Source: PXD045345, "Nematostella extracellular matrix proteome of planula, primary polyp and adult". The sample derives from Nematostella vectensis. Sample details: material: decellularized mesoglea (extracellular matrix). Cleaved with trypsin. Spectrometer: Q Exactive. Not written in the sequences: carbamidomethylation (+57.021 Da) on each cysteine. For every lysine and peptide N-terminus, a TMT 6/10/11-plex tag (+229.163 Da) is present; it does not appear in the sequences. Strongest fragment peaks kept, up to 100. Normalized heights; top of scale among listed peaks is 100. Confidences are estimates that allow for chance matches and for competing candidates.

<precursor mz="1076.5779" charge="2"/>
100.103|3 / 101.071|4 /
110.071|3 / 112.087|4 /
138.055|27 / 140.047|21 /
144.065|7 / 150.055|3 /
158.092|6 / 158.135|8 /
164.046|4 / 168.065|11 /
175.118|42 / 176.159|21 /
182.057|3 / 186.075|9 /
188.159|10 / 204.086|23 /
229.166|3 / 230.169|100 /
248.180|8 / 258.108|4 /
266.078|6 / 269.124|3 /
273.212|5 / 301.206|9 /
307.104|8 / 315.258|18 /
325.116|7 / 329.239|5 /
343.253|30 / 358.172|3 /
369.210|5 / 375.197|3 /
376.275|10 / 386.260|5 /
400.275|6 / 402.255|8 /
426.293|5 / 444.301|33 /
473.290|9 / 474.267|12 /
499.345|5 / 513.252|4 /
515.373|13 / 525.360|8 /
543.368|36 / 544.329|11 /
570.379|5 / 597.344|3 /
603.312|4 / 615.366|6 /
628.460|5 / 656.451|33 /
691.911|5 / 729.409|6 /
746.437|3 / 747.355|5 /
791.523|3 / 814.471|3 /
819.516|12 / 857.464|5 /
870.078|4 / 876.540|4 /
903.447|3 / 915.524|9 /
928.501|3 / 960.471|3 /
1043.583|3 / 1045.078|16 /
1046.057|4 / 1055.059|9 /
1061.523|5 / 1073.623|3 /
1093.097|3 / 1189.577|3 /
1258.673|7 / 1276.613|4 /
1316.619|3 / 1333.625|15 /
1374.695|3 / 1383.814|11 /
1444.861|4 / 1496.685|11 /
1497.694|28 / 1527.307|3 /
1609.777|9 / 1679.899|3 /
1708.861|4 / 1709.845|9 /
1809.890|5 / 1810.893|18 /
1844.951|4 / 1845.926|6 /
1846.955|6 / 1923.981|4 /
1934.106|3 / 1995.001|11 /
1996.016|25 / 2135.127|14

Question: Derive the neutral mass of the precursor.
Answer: Result 2151.141 Da; calc: (m/z − 1.00728) × 2.

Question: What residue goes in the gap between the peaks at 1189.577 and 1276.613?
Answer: Observed 87.036, residue mass 87.032, matched to serine (S).

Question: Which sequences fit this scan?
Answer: {"LTVLYGSQTGTAQEVAER": 0.99}

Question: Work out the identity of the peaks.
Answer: 175.118 y1 | 375.197 y3 | 474.267 y4 | 603.312 y5 | 903.447 y8 | 960.471 y9 | 1061.523 y10 | 1189.577 y11 | 1276.613 y12 | 1333.625 y13 | 1496.685 y14 | 1609.777 y15 | 1708.861 y16 | 1809.890 y17 | 343.253 b1 | 444.301 b2 | 543.368 b3 | 656.451 b4 | 819.516 b5 | 876.540 b6 | 158.092 y1-NH3 | 358.172 y3-NH3 | 426.293 b2-H2O | 525.360 b3-H2O | 1073.623 b8-H2O | 315.258 a1 | 515.373 a3 | 628.460 a4 | 791.523 a5 | 101.071 immonium Q | 112.087 immonium R-NH3 | 230.169 tag ion